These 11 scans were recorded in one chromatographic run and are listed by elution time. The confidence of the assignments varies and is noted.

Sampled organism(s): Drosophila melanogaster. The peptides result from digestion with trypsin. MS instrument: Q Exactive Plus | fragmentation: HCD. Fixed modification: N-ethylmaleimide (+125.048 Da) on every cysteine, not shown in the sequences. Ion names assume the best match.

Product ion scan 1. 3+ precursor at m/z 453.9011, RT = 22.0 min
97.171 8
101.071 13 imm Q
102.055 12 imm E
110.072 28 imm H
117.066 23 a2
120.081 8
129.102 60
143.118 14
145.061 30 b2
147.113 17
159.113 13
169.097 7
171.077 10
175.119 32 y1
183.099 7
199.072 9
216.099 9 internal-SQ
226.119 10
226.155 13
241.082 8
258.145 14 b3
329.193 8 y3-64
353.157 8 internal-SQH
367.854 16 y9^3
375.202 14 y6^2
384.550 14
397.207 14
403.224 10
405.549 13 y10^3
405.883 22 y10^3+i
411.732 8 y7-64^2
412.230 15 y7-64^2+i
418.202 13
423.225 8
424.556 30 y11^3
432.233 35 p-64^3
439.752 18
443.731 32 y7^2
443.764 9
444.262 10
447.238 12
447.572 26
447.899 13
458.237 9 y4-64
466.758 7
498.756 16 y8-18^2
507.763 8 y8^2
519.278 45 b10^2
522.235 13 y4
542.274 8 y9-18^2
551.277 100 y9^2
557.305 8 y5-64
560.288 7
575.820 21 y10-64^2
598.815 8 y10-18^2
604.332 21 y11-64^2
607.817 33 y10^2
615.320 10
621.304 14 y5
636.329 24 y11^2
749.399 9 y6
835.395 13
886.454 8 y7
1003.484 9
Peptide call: SGLSQHKVEAM[Oxidation]R with an M+1 precursor
ID confidence: 99%
Mods: oxidation on M11 | Source protein: Dynactin subunit 1 (DCTN1-p150, P13496) | Protein positions: 843-854 | Precursor neutral mass: 1358.681 Da (M+1 peak)

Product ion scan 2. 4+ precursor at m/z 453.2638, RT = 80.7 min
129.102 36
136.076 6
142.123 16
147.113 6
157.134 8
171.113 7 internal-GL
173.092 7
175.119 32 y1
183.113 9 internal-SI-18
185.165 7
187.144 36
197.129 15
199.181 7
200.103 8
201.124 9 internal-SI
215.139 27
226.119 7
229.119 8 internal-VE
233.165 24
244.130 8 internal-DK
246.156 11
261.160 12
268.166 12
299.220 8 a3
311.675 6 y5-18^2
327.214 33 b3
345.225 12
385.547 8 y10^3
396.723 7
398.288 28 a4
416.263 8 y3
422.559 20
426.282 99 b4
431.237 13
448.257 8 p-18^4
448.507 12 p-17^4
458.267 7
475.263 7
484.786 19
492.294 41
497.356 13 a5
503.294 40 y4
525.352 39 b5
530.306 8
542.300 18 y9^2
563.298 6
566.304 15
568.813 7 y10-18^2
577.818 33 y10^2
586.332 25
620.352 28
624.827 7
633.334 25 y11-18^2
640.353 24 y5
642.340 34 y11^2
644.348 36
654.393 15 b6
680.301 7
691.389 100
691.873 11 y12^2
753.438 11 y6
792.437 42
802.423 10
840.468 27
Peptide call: RGLVVEADKSIHSQLR with an M+2 precursor
ID confidence: 90%
Mods: none | Source protein: Dynein heavy chain, cytoplasmic (Dhc64C, P37276) | Protein positions: 121-136 | Precursor neutral mass: 1809.026 Da (M+2 peak)

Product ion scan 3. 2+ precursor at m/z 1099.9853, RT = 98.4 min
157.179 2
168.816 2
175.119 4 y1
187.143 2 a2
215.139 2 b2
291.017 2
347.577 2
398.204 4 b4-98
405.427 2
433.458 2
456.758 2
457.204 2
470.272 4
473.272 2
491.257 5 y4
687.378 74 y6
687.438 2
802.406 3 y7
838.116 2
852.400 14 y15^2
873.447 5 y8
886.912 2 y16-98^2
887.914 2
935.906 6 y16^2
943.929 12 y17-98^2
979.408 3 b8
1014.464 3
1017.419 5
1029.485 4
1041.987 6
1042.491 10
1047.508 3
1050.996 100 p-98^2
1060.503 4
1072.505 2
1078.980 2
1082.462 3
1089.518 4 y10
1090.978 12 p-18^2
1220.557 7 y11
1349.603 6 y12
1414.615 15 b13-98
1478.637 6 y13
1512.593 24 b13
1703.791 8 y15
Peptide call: TINS[Phospho]PKEEMSEADPVSTQR
ID confidence: 99%
Mods: phosphorylation on S4 | Precursor neutral mass: 2197.956 Da

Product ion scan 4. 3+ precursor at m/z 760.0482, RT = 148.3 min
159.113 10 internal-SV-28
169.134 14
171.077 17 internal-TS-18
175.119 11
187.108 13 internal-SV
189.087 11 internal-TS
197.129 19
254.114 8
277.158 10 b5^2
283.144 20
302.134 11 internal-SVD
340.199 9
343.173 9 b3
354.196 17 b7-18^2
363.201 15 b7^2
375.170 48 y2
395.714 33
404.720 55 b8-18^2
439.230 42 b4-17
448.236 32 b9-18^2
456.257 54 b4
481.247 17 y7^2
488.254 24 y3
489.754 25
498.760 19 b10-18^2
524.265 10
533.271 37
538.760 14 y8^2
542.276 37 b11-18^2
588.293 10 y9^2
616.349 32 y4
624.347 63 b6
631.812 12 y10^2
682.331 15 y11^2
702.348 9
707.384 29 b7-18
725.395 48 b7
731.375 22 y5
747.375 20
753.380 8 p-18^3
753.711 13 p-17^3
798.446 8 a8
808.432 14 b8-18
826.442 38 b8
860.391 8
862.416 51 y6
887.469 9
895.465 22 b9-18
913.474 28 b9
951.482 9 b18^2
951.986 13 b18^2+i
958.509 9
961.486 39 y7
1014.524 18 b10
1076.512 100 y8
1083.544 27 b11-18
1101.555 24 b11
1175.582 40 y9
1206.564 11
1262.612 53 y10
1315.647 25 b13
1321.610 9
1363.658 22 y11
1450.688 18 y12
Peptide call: RGELPATTSTSVDVMDKLCK with an M+2 precursor
ID confidence: 99%
Mods: only the fixed ones | Source protein: Eukaryotic translation initiation factor 3 subunit C (eIF3c, A1ZAX1) | Protein positions: 500-519 | Precursor neutral mass: 2277.123 Da (M+2 peak)

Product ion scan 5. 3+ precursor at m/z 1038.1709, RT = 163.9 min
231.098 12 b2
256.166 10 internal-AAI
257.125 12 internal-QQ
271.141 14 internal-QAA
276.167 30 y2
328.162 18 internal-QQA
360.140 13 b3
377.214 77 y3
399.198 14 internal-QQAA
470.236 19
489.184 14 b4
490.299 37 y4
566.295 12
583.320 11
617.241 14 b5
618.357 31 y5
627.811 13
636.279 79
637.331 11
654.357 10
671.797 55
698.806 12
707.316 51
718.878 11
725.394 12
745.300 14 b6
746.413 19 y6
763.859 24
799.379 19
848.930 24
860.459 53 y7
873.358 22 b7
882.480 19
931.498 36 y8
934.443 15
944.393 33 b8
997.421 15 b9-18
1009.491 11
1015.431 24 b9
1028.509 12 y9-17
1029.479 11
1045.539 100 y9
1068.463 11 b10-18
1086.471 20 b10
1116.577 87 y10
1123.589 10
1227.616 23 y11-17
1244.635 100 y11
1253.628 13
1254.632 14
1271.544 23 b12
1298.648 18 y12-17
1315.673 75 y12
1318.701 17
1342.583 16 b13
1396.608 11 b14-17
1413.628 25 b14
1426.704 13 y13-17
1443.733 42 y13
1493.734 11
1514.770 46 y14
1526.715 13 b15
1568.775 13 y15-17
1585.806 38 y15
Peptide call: TEEEQQQAAANAAAIAAQAQANANQQLTTR with an M+1 precursor
ID confidence: 99%
Mods: none | Precursor neutral mass: 3111.491 Da (M+1 peak)

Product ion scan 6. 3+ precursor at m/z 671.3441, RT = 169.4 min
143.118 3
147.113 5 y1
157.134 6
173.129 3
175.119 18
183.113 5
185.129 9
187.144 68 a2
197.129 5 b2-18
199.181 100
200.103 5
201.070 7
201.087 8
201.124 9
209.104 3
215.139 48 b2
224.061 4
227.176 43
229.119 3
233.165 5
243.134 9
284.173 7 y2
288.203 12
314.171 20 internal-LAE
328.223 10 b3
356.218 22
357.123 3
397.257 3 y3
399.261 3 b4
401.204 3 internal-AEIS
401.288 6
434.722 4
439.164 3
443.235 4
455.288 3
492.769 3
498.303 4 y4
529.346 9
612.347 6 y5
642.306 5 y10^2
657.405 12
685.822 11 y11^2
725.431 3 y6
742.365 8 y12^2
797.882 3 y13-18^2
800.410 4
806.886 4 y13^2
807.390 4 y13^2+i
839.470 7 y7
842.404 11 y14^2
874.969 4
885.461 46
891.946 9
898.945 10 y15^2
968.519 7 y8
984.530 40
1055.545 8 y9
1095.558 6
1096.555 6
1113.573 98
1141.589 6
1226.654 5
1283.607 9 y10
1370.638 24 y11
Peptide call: TLLAEISCSENLNTLHK with an M+1 precursor
ID confidence: 99%
Mods: only the fixed ones | Source protein: Uncharacterized protein DmX (Rbcn-3A, Q24593) | Protein positions: 948-964 | Precursor neutral mass: 2011.010 Da (M+1 peak)

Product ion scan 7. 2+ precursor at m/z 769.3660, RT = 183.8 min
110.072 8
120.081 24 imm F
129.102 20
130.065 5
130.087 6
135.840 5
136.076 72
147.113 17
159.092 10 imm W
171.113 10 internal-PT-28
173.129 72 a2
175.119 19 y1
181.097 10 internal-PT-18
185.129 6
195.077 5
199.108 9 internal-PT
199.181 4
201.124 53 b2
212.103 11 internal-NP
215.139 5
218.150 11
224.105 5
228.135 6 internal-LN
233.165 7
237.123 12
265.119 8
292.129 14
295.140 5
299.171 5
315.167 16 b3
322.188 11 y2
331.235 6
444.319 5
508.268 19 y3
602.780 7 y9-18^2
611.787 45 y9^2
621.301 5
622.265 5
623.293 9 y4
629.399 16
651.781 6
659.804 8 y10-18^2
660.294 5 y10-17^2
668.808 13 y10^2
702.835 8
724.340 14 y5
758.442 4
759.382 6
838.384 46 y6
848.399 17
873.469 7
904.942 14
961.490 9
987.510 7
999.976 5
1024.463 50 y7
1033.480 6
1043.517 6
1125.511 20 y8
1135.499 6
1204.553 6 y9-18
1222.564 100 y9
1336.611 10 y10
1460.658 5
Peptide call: SLNPTWNTDWFR with an M+1 precursor
ID confidence: 99%
Mods: none | Precursor neutral mass: 1536.717 Da (M+1 peak)

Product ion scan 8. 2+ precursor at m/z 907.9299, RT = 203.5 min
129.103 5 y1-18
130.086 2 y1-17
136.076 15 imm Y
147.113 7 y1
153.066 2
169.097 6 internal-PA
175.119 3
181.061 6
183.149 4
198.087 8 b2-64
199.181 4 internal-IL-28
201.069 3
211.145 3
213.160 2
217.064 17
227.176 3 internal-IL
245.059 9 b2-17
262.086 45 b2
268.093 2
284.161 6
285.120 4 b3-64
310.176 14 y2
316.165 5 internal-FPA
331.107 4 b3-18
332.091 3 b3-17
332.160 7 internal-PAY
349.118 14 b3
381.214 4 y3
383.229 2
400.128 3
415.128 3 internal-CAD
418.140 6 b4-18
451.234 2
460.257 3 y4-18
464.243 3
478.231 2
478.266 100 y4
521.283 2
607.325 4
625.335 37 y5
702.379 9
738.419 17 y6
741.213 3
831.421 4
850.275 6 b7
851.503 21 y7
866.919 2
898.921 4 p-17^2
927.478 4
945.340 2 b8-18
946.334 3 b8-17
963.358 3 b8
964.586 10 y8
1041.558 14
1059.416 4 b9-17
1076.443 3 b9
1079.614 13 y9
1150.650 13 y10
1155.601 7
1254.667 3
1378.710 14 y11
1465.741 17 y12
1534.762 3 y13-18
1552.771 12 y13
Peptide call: M[Oxidation]NSSCADILLFPAYK with an M+1 precursor
ID confidence: 99%
Mods: oxidation on M1 | Source protein: Pre-mRNA-processing-splicing factor 8 (Prp8, A1Z8U0) | Protein positions: 1682-1696 | Precursor neutral mass: 1813.845 Da (M+1 peak)

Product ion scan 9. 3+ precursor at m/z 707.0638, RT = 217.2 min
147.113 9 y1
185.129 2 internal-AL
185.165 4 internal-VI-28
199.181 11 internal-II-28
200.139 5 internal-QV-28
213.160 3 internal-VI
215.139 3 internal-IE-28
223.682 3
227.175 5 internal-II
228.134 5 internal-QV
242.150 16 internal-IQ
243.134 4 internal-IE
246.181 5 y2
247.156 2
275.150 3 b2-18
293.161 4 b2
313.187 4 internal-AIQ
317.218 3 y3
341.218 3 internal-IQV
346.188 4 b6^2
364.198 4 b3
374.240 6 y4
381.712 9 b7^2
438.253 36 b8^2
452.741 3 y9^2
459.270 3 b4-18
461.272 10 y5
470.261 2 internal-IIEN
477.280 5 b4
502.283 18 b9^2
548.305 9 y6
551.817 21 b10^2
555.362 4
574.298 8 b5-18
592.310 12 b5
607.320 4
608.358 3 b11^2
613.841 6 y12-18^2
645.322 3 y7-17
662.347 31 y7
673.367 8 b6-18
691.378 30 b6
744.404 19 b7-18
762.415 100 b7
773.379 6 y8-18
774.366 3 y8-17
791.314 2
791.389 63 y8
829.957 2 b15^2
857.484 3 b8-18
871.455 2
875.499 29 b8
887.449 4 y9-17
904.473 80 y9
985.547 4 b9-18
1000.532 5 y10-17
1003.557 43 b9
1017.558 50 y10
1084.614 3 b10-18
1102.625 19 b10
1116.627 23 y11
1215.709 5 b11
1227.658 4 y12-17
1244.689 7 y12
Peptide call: [Acetyl]-LHALDVAIQVIIENSSGAVK
ID confidence: 55%
Precursor neutral mass: 2118.170 Da

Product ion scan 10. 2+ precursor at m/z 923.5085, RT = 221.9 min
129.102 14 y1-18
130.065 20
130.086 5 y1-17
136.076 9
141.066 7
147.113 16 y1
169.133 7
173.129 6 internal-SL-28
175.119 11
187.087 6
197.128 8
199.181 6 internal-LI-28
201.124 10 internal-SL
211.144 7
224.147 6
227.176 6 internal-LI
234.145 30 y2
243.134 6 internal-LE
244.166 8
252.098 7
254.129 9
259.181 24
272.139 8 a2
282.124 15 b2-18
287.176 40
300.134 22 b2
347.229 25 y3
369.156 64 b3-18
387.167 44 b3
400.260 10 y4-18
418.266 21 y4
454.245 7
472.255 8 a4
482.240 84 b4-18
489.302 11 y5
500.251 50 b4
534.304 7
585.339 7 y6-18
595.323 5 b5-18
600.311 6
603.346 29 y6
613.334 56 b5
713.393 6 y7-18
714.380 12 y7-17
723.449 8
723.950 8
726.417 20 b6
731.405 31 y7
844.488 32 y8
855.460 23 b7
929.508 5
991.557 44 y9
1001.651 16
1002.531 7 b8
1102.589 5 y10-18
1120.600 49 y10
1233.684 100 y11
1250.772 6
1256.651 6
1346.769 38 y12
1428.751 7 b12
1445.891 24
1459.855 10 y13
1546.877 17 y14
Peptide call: [Acetyl]-AWSLILEFIQNAALSK
ID confidence: 85%
Mods: acetylation on the N-terminus | Source protein: Protein MON2 homolog (mon2, Q9VLT1) | Protein positions: 1110-1125 | Precursor neutral mass: 1845.002 Da

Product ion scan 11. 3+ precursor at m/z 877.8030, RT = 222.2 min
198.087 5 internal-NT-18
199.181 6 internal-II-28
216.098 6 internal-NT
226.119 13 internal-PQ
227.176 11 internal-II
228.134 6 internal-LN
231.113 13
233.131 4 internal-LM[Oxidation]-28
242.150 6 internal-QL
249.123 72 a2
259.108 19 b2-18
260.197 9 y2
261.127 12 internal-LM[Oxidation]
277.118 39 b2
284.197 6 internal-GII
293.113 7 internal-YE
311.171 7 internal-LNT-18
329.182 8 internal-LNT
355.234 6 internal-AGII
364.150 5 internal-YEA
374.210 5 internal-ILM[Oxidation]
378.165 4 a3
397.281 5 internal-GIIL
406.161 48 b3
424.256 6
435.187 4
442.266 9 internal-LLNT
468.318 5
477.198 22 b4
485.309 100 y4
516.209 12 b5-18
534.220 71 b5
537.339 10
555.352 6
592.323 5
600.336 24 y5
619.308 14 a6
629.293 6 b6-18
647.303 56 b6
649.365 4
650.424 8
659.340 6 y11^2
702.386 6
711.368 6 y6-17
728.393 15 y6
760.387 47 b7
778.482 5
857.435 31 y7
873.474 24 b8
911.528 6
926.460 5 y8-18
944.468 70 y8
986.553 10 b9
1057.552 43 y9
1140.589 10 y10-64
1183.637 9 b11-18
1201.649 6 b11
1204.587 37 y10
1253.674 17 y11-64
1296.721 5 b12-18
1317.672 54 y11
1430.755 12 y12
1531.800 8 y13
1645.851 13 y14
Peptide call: [Acetyl]-AYEAGIILLNTILM[Oxidation]LSEQDPQLK
ID confidence: 85%
Mods: acetylation on the N-terminus and oxidation on M14 | Source protein: E3 ubiquitin-protein ligase hyd (hyd, P51592) | Protein positions: 1172-1194 | Precursor neutral mass: 2630.387 Da